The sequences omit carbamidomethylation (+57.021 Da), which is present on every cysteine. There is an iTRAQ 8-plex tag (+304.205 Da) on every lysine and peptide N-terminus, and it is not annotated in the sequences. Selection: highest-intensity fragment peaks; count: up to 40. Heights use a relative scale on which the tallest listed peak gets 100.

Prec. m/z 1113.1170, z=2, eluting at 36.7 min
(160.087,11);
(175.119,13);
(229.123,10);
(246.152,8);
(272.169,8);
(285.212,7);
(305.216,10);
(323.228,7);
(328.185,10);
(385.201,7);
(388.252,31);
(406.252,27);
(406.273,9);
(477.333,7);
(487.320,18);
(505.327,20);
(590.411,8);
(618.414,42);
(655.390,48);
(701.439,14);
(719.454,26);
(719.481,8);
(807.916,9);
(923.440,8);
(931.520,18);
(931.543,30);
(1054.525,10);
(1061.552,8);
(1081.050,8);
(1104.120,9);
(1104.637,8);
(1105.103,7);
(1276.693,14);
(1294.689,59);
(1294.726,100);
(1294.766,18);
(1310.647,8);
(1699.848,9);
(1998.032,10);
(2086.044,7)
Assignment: TVITPDPNLSIDQVGVPR (0.90)
Monoisotopic mass: 2224.2370 Da; Error: -7.9 ppm; Share of listed intensity explained: 57%; Cleavages seen: 8 of 17; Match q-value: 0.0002; Protein's organism: Mus musculus; Measured neutral mass: 2224.219 Da; Stretches of unproven order: P5-D6, P7-D12, Q13-V16
Annotation: 175.119 = y1+ | 272.169 = y2+ | 655.390 = y6+ | 1294.726 = y12+ | 406.252 = b1+ | 505.327 = b2+ | 618.414 = b3+ | 719.454 = b4+ | 931.543 = b6+ | 1276.693 = y12-H2O+ | 487.320 = b2-H2O+ | 701.439 = b4-H2O+ | 477.333 = a2+ | 590.411 = a3+ | 1104.120 = prec-H2O++ | 305.216 = tag ion

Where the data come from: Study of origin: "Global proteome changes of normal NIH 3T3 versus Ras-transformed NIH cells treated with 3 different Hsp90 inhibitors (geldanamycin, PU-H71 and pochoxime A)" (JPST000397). Taxonomy: Mus musculus. Proteolysis: trypsin. Data acquired on TripleTOF 5600.